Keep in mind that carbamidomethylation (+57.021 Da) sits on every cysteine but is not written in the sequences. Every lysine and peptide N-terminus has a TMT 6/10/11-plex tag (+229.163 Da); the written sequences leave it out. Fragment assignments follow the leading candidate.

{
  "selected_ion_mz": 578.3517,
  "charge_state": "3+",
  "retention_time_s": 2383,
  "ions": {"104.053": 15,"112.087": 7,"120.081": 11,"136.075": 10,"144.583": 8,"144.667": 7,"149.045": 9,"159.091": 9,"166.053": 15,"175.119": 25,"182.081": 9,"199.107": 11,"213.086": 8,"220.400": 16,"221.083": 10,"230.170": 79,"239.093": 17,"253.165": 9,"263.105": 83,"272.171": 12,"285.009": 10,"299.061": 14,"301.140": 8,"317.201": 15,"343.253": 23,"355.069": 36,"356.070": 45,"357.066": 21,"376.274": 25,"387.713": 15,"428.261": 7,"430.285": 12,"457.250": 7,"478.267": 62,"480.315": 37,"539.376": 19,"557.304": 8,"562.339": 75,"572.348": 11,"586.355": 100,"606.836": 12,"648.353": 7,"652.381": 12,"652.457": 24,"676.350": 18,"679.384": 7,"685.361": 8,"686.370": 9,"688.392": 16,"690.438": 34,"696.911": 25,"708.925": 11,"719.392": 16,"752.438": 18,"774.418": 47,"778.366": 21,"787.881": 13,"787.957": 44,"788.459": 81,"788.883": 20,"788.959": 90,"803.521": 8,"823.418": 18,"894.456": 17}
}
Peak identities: y1 (376.274); y2^2+ (253.165); y3 (562.339); y5 (774.418); y5^2+ (387.713); y9^2+ (652.381); y10^2+ (708.925); b1 (317.201); b2 (430.285); b4 (690.438); b5 (803.521); b6^2+ (480.315); b8^2+ (586.355); b10^2+ (679.384); y6-NH3^2+ (457.250); precursor-H2O^3+ (572.348); Imm-R-NH3 (112.087); Imm-F (120.081); whole tag (230.170)
Sequences that fit:
- SIFIIRPDGEK, probability 99%
Formula: C74[13C]8H135N17[15N]2O21; Monoisotopic mass: 1732.0289 Da; Mass error: +2.5 ppm; Protein match: Fis family transcriptional regulator (DQK91_17260, A0A6P1ZC21); Residues: 81-91; Organism: Oceanidesulfovibrio marinus; Residues the ladder does not order: F3-I4, P7-D8

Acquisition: The sample material stems from Oceanidesulfovibrio marinus. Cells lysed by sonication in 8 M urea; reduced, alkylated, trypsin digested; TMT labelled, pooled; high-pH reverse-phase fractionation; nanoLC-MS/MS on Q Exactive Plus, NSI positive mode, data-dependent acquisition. Digestion of the proteins employed trypsin. Instrument: Q Exactive Plus (fragmentation by HCD).